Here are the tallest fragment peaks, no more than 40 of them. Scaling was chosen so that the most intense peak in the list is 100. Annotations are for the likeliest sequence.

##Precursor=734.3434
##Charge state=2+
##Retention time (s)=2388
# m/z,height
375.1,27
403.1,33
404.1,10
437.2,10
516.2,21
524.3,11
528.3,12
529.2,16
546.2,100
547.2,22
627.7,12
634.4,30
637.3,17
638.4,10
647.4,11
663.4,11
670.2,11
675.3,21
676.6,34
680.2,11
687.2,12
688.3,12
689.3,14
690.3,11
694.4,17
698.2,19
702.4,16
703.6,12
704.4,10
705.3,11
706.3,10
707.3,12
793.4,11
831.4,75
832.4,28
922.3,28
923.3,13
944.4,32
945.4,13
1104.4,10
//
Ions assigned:
524.3  b4
529.2  y5-NH3
546.2  y5
547.2  y5 iso1
634.4  y11^2
637.3  b5
675.3  y6
793.4  b7
831.4  y8
832.4  y8 iso1
922.3  b8
923.3  b8 iso1
944.4  y9
945.4  y9 iso1
1104.4  y10
Suggested sequence: AEYC(+57.02)IVGEPTSNK (prob. 98%)
Molecular formula: C62H98N16O23S | Share of listed intensity explained: 54% | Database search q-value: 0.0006 | Protein match: Glutamamyl carboxypeptidase (TCDM_07976, V5D9A3) | Location: 157-169 | Stretches of unproven order: A1-E2, V6-G7, P9-K13

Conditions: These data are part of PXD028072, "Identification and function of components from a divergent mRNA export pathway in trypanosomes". Taxon: Trypanosoma cruzi Dm28c. Sample conditions: strain: Dm28c; treatment: pull-down bait TcSub2. Digest: trypsin. Instrument: LTQ Orbitrap XL ETD. The fragment scans are low resolution (about ±0.5 m/z).